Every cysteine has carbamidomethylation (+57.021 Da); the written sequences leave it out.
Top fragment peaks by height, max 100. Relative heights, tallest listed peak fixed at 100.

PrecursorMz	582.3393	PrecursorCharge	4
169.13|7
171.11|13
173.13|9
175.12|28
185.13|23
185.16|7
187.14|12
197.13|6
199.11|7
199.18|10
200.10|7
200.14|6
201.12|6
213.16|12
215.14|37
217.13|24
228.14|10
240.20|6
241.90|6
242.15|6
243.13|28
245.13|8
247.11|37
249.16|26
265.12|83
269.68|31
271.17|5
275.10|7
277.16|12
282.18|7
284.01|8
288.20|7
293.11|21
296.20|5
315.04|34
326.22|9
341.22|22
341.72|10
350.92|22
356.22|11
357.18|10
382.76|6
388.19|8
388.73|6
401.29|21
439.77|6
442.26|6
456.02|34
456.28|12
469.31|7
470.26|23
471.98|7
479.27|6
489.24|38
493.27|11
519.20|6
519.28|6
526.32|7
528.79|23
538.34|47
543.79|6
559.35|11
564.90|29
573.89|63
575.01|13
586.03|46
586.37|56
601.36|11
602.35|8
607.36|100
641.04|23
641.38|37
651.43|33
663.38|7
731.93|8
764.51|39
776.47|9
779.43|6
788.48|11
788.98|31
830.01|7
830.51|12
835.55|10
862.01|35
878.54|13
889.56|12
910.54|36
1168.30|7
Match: EYITPFIRPVM[Oxidation]QALLHIIR, 0.99
Molecular formula: C109H176N28O26S
Precursor mass error: +10.7 ppm
Share of listed intensity explained: 43%
Backbone bonds with an ion: 13 of 18
Protein: Importin-7 (IPO7, O95373)
Position in protein: 533-551
Residues the ladder does not order: E1-Y2, R8-Q12
Fragment assignments: 175.12 [y1], 265.12 [a2], 269.68 [y4++], 271.17 [y2-NH3], 275.10 [b2-H2O], 288.20 [y2], 293.11 [b2], 326.22 [y5++], 382.76 [y6++], 388.19 [b3-H2O], 401.29 [y3], 489.24 [b4-H2O], 538.34 [y4], 575.01 [y14+++], 607.36 [y15+++], 641.04 [y16+++], 641.38 [y16+++ 13C], 651.43 [y5], 731.93 [y12++], 764.51 [y6], 788.48 [y13++], 830.01 [y14-CH4SO++], 830.51 [y14-CH4SO++ 13C], 835.55 [y7], 862.01 [y14++], 878.54 [y15-CH4SO++], 910.54 [y15++]

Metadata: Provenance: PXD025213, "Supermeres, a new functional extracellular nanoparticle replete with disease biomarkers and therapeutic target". In terms of species, the sample is from Homo sapiens. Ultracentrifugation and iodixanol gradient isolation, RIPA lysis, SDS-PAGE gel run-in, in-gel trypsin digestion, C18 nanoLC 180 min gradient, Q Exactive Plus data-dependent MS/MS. Peptides were produced with trypsin as the protease. Spectra were recorded on Q Exactive Plus using HCD fragmentation.